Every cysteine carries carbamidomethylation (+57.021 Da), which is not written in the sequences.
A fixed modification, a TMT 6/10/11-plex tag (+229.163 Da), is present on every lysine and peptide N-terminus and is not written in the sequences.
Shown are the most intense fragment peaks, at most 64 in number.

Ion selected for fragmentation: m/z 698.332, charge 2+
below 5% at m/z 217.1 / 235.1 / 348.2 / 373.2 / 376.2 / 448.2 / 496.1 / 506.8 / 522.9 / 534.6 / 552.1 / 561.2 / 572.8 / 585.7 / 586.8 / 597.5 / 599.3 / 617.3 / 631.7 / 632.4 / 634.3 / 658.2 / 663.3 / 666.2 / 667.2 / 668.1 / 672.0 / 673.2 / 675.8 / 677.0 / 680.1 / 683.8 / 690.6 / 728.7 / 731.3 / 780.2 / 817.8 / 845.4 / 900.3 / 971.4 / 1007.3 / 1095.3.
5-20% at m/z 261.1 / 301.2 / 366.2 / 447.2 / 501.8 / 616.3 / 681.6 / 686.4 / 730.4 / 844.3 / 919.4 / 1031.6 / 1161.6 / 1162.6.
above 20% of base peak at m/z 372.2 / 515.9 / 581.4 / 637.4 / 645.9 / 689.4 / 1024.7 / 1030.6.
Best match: AAPFNNWMES
Estimated confidence: high
Could also be: none close
Formula: C60[13C]4H91N14[15N]O18S
Intensity explained: 34%
Backbone bonds with an ion: 7 of 9
Cleavage: one end was not made by the enzyme
Order not fixed by the main ion series: P3-F4, E9-S10
Annotation: 689.4 is precursor-H2O++ | 372.2 is b2+ | 1030.6 is b7+ | 1161.6 is b8+ | 844.3 is b6+ | 1031.6 is b7+ isotope | 1162.6 is b8+ isotope | 730.4 is b5+ | 366.2 is y3+ | 301.2 is b1+ | 616.3 is b4+ | 845.4 is b6+ isotope | 217.1 is y2-H2O+ | 235.1 is y2+ | 666.2 is y5+ | 552.1 is y4+ | 373.2 is b2+ isotope | 1007.3 is y8-NH3+ | 617.3 is b4+ isotope | 731.3 is b5+ isotope

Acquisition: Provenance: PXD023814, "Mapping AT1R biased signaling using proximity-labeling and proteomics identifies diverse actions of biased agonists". The material is from Homo sapiens. Recorded for this sample: material: cells (streptavidin-enriched proximity-labeled proteins); genotype: doxycycline-inducible AT1R-APEX overexpression; extract: biotin-streptavidin enrichment; method: TMT multiplexed labeling, Orbitrap. Enzyme used for proteolysis: trypsin. Precursor fragmentation: CID. Fragment tolerance: 0.5 m/z.